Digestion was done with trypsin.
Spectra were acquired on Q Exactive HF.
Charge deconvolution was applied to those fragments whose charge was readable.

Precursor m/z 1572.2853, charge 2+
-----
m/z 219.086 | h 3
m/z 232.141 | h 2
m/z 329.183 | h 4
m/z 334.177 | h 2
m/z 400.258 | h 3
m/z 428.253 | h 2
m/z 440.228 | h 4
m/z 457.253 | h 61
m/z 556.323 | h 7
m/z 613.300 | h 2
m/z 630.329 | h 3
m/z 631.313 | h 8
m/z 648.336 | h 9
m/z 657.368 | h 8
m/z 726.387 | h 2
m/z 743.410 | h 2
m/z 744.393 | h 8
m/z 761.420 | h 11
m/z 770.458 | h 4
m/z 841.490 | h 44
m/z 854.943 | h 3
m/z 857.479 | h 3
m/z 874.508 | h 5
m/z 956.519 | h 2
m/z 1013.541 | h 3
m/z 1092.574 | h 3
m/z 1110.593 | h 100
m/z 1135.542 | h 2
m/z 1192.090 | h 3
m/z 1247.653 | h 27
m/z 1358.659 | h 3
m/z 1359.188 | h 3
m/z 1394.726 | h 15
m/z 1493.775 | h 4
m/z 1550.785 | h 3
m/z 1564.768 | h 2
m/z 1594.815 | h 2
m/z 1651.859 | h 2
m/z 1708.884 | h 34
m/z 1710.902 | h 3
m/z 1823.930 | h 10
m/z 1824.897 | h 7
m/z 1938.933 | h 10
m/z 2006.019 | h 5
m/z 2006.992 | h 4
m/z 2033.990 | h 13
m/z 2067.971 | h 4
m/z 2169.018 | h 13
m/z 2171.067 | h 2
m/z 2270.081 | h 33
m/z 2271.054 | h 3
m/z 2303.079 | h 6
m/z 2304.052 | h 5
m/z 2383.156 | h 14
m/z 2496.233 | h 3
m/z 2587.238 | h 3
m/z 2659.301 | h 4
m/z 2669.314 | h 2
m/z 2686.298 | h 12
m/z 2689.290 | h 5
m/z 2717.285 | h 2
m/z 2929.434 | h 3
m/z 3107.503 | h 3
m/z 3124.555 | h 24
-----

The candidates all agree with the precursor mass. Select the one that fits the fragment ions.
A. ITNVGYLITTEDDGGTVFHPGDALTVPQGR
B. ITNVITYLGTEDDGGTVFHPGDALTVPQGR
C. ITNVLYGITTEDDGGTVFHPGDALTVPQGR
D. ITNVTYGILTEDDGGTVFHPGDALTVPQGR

ITNVGYLITTEDDGGTVFHPGDALTVPQGR, listed as A.

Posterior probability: 0.99
Peak labels: 232.141: y2; 457.253: y4; 556.323: y5; 657.368: y6; 770.458: y7; 841.490: y8; 956.519: y9; 1013.541: y10; 1110.593: y11; 1247.653: y12; 1394.726: y13; 1493.775: y14; 1651.859: y16; 1708.884: y17; 854.943: y17(2+); 1823.930: y18; 1938.933: y19; 2067.971: y20; 2169.018: y21; 2270.081: y22; 1135.542: y22(2+); 2383.156: y23; 1192.090: y23(2+); 2496.233: y24; 2659.301: y25; 1358.659: y26(2+); 2929.434: y28; 329.183: b3; 428.253: b4; 648.336: b6; 761.420: b7; 874.508: b8; 2033.990: b19; 2303.079: b22; 440.228: y4-NH3; 1092.574: y11-H2O; 630.329: b6-H2O; 631.313: b6-NH3; 743.410: b7-H2O; 744.393: b7-NH3; 857.479: b8-NH3; 2669.314: b26-H2O; 400.258: a4; 334.177: internal GYL